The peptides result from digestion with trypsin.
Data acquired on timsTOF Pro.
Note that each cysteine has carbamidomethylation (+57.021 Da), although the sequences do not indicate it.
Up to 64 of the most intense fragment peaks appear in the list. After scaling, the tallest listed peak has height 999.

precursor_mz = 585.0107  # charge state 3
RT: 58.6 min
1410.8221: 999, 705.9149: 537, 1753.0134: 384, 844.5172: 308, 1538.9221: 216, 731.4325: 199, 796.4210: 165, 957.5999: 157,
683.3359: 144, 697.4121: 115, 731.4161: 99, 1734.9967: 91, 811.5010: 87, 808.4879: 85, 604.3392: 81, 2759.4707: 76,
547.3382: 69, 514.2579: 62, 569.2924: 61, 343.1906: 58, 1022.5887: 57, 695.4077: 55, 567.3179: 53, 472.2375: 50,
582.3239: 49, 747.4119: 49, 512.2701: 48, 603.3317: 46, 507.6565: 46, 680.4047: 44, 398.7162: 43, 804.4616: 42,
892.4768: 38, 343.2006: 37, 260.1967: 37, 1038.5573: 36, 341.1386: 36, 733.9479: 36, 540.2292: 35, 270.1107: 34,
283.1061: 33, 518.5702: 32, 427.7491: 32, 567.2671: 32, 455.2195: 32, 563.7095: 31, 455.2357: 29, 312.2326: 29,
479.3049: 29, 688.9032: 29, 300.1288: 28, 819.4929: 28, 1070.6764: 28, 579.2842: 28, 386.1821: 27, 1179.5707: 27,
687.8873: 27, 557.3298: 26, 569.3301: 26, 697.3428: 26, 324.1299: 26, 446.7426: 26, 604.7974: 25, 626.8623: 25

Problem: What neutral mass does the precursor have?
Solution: Using (m/z − 1.00728) × 3, the mass is 1752.010 Da.

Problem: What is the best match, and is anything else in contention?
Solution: DVKPENILIKDDILK (prob. 0.99)

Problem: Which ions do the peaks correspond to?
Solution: y2 at 260.1967, b3 at 343.2006, b7^2+ at 398.7162, b8-NH3^2+ at 446.7426, internal IKDD at 472.2375, y8^2+ at 479.3049, internal PENIL at 567.3179, b5 at 569.2924, y5 at 603.3317, b6 at 683.3359, y12-NH3^2+ at 697.4121, y12^2+ at 705.9149, y6 at 731.4325, b13^2+ at 747.4119, b7 at 796.4210, y14^2+ at 819.4929, y7 at 844.5172, b8-NH3 at 892.4768, y8 at 957.5999, b9 at 1022.5887, y9 at 1070.6764, y12 at 1410.8221, y13 at 1538.9221, parent at 1753.0134

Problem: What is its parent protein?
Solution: Protein kinase domain-containing protein (EDS130_LOCUS7763, A0A814A1B8, Adineta ricciae), residues 128 to 142 (other genes whose proteins hold it: 5).